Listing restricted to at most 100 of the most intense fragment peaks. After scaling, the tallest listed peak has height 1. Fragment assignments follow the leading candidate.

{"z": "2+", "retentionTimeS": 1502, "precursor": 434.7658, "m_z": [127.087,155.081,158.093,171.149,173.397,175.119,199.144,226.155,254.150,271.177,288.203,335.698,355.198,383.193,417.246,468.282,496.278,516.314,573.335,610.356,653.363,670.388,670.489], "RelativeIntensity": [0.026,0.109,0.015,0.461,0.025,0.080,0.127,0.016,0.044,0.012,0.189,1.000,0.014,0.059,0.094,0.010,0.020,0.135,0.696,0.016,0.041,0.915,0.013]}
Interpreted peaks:
y1 +R	175.119
y2 +L	288.203
y3 +E	417.246
y4 +V	516.314
y5 +G	573.335
y6 +P	670.388
y6++	335.698
b2 +VV	199.144
y1-NH3	158.093
y2-NH3	271.177
y6-NH3	653.363
a2	171.149
int. PG-CO	127.087
int. PG	155.081
int. VPG	254.150
int. PGVE	383.193
int. PGVEL	496.278
Sequence: VVPGVELR
Confidence in the match: 99%
PTMs: none
Chemical formula: C39H69N11O11
Error: -0.9 ppm
Matched intensity: 98%
From protein: Long-chain-fatty-acid--CoA ligase (FEAC_23600, A0A0D8FRX7)
Location: 369-376
Measured neutral mass: 867.517 Da

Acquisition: Organism of origin: Ferrimicrobium acidiphilum DSM 19497. The sample: run type: fraction series; strain: DSM 19497; material: cells; fraction: basic reverse phase fraction 09. The digestion used trypsin. Fragment spectra were generated by HCD and measured on Orbitrap Fusion.